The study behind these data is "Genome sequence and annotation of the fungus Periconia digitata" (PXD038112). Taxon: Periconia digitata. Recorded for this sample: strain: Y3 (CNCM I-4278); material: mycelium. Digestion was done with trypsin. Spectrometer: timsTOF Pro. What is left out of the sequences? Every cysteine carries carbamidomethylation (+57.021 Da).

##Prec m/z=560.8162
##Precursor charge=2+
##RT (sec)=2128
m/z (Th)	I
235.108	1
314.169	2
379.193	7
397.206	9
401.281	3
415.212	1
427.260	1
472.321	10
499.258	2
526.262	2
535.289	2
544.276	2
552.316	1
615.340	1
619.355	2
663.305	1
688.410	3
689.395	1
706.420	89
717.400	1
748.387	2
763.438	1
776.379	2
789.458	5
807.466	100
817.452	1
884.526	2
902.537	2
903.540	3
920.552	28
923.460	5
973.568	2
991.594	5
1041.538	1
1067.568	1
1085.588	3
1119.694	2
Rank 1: EALTFSALLR (prob. 0.99)
Elemental formula: C51H85N13O15 | Share of listed intensity explained: 86% | Backbone bonds with an ion: 6 of 9 | From protein: ABC transporter domain-containing protein (PDIGIT_LOCUS3732, A0A9W4U8C4) | Residues: 964-973 | Species: Periconia digitata | Precursor neutral mass: 1119.618 Da
Fragment ions: internal FS (235.108); b(3) (314.169); b(4)-18 (397.206); y(3) (401.281); b(4) (415.212); y(4) (472.321); b(5)-18 (544.276); y(6)-18 (688.410); y(6)-17 (689.395); y(6) (706.420); y(7)-18 (789.458); y(7) (807.466); y(8)-18 (902.537); y(8) (920.552); y(9)-18 (973.568); y(9) (991.594)